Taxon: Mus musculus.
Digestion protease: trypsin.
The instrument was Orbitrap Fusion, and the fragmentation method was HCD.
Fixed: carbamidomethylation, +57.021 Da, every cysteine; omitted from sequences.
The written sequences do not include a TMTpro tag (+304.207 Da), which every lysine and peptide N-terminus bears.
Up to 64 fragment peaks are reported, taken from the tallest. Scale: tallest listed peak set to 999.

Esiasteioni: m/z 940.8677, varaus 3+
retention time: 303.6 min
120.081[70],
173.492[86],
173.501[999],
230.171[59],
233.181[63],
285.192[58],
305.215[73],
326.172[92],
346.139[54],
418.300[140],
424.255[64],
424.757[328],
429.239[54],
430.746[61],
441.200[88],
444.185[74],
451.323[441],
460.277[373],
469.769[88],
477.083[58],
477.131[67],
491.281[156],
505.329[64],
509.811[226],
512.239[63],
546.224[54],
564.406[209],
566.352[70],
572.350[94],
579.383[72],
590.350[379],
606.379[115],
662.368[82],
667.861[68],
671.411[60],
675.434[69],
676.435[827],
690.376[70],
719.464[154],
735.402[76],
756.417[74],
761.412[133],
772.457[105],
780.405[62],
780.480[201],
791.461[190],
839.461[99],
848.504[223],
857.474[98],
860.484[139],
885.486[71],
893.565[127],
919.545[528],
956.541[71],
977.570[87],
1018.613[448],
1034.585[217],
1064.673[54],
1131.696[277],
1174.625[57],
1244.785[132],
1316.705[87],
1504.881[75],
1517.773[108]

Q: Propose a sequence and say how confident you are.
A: ISTLEAVLISNNQVGSVDPQK - 99%

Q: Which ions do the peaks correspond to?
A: 451.32 y1 | 579.38 y2 | 676.44 y3 | 791.46 y4 | 977.57 y6 | 1034.59 y7 | 418.30 b1 | 505.33 b2 | 606.38 b3 | 719.46 b4 | 848.50 b5 | 919.55 b6 | 1018.61 b7 | 1131.70 b8 | 1244.79 b9 | 780.41 y12-NH3(2+) | 444.19 int(SNNQ) | 305.22 whole tag

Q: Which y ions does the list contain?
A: y1, y2, y3, y4, y6 and y7.

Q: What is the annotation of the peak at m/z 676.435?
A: m/z 676.435 is assigned as y3, that is, the last 3 residues (PQK), charge 1+.